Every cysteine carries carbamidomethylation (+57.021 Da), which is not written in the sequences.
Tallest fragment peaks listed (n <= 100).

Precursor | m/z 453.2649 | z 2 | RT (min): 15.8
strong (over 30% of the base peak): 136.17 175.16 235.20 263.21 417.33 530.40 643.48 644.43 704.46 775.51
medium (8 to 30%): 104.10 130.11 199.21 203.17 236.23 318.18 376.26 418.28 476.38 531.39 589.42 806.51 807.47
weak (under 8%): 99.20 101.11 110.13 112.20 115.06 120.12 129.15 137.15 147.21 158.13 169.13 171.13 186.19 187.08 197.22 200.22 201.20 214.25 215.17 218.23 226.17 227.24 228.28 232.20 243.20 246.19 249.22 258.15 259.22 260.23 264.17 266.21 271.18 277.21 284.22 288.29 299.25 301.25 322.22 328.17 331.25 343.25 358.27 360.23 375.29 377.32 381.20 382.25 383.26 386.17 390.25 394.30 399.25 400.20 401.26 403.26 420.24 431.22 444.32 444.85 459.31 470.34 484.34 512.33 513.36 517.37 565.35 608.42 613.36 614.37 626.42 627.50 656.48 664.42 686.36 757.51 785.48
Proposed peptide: VYLIGQGR - 0.99
Molecular formula: C41H68N12O11; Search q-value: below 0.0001; Protein match: Adenosylhomocysteinase (Nmar_0964, A9A2E9); Position in protein: 329-336; Protein's organism: Nitrosopumilus maritimus
Assignments:
- 136.17: Imm-Y
- 158.13: y1-17
- 175.16: y1
- 215.17: y2-17
- 232.20: y2
- 235.20: a2
- 263.21: b2
- 358.27: b3-18
- 360.23: y3
- 376.26: b3
- 377.32: b3 iso1
- 399.25: y4-18
- 417.33: y4
- 418.28: y4 iso1
- 513.36: y5-17
- 530.40: y5
- 531.39: y5 iso1
- 626.42: y6-17
- 627.50: y6-17 iso1
- 643.48: y6
- 644.43: y6 iso1
- 806.51: y7
- 807.47: y7 iso1

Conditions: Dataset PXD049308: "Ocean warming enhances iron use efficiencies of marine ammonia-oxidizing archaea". This one is from Nitrosopumilus maritimus SCM1. Sample details: strain: SCM1; material: whole cells; medium: trace metal clean medium with 1 mM ammonia. Digestion protease: trypsin. Which instrument? Orbitrap Fusion. Fragment masses are of low resolution, good to about 0.5 m/z.